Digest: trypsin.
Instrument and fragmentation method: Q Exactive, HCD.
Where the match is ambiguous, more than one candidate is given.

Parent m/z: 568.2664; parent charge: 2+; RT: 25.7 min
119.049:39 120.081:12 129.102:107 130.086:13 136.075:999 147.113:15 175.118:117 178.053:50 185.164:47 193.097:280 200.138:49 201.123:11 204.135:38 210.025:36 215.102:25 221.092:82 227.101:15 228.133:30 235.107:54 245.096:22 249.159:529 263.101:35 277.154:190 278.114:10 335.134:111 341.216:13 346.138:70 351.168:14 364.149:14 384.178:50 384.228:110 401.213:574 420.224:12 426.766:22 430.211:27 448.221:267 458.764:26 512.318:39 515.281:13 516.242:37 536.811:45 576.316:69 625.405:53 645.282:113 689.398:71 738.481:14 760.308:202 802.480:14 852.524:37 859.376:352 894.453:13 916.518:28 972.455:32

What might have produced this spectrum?
#1 YLVDEDPER, probability 99%

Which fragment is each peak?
{"immonium Y": 136.075, "y3": 401.213, "a2": 249.159, "y7": 859.376, "y6": 760.308, "b2": 277.154, "y1": 175.118, "y5": 645.282, "y4": 516.242, "y8": 972.455, "internal VD": 215.102, "internal PE": 227.101}

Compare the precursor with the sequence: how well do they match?
The theoretical m/z is 568.2669, which gives an error of -0.9 ppm.

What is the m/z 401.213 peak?
That peak, m/z 401.213, is y3: the last 3 residues (PER), charge 1+.

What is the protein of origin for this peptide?
Carbohydrate sulfotransferase 14 (CHST14, Q8NCH0), residues 266 to 274.